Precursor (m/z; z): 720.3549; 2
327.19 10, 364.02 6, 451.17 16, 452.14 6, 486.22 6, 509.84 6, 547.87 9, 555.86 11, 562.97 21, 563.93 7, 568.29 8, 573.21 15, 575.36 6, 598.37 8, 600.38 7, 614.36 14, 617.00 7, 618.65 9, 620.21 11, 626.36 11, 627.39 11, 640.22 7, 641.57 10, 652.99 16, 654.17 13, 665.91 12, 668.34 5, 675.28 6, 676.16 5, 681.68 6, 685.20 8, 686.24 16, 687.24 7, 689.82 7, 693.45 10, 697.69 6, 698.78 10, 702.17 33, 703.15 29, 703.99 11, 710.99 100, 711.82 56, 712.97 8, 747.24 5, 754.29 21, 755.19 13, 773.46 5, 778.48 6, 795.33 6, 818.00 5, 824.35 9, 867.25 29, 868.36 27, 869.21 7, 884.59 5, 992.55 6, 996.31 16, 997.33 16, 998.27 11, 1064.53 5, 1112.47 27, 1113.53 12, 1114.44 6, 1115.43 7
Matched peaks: {"451.17": "y3", "452.14": "y3 M+1", "562.97": "y9++", "573.21": "b5", "620.21": "y10++", "652.99": "y5", "668.34": "b6-H2O", "686.24": "b6", "687.24": "b6 M+1", "710.99": "p-H2O++", "754.29": "y6", "755.19": "y6 M+1", "867.25": "y7", "996.31": "y8"}
Candidate: SLDKELTSDFER
Estimated probability: 0.99
Not ruled out: none in contention
Modified residues: none | Molecular formula: C61H98N16O24 | Calculated mass: 1438.6940 Da | Precursor error: +0.9 ppm | Explained intensity: 35% | Backbone bonds with an ion: 7 of 11 | Neutral mass: 1438.695 Da | Stretches of unproven order: S1-L2, S8-D9, F10-R12

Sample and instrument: Proteins were subjected to digestion with trypsin. Peptide fragmentation: CID. Fragment m/z values are accurate only to about 0.5.